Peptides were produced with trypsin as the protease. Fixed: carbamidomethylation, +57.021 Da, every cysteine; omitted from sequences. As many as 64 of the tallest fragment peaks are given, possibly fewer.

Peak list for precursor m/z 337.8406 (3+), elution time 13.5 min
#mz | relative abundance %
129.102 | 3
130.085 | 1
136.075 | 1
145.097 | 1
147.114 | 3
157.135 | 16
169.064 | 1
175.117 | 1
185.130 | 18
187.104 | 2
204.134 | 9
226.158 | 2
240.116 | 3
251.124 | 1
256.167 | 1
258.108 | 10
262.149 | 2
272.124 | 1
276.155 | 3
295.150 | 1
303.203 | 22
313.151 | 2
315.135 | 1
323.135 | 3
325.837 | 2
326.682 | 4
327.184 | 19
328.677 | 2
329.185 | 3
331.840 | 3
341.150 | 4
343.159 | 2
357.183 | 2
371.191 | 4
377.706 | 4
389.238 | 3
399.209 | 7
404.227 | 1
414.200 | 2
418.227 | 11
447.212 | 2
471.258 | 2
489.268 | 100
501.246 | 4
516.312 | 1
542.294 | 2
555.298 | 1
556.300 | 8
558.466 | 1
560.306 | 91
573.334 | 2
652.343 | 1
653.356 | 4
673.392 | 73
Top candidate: EQARQHSR, probability 0.90
Modifications: none
Chemical formula: C39H66N18O14
Backbone bonds with an ion: 4 of 7
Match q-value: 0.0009
Precursor neutral mass: 1010.500 Da
Order not shown by the fragments: E1-Q2, A3-Q5
Peaks accounted for:
- 175.117: y1
- 258.108: b2
- 262.149: y2
- 331.840: precursor-H2O^3+
- 377.706: y6^2+
- 399.209: y3